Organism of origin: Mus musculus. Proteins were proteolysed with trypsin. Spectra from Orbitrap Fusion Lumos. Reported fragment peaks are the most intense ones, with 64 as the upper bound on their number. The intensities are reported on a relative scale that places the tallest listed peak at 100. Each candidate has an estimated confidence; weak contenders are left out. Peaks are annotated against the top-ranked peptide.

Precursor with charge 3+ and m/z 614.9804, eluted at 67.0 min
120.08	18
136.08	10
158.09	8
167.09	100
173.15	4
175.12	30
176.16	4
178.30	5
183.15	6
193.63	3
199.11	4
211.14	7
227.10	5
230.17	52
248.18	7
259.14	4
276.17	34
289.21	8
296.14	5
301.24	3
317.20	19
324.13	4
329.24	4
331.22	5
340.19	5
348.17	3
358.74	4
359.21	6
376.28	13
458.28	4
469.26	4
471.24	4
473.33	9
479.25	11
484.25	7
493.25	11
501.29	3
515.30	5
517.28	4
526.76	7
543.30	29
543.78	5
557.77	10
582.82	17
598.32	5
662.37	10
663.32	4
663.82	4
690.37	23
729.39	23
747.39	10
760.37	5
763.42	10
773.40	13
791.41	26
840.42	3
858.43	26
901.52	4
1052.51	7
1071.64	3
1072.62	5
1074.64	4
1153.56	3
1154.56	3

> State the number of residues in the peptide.
It contains 13 residues.

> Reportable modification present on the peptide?
Yes, the following: a TMT 6/10/11-plex tag on the N-terminus and carbamidomethylation on H6.

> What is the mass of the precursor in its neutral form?
Applying (m/z − 1.00728) × 3 yields 1841.919 Da.

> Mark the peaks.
[(120.08, "Imm-F"), (158.09, "y1-NH3"), (175.12, "y1"), (183.15, "int(PL-CO)"), (199.11, "int(PE-CO)"), (211.14, "int(PL)"), (227.10, "int(PE)"), (230.17, "tag ion"), (259.14, "y2-NH3"), (276.17, "y2"), (289.21, "a1"), (296.14, "int(TH(cam))"), (317.20, "b1"), (324.13, "int(H(cam)E)"), (340.19, "int(PLE)"), (484.25, "b6-H2O(2+)"), (493.25, "b6(2+)"), (515.30, "a3"), (526.76, "y8(2+)"), (543.30, "b3"), (557.77, "b7(2+)"), (598.32, "y5-NH3"), (662.37, "a4"), (663.32, "b9(2+)"), (663.82, "b9(2+) iso1"), (690.37, "b4"), (729.39, "y6"), (763.42, "a5"), (773.40, "b5-H2O"), (791.41, "b5"), (840.42, "y7-H2O"), (858.43, "y7"), (1052.51, "y8"), (1153.56, "y9"), (1154.56, "y9 iso1")]

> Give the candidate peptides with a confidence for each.
(tmt)-SPEFTH(cam)ENPLETR
ID confidence: fairly confident

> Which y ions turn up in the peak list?
y1, y2, y6, y7, y8 and y9.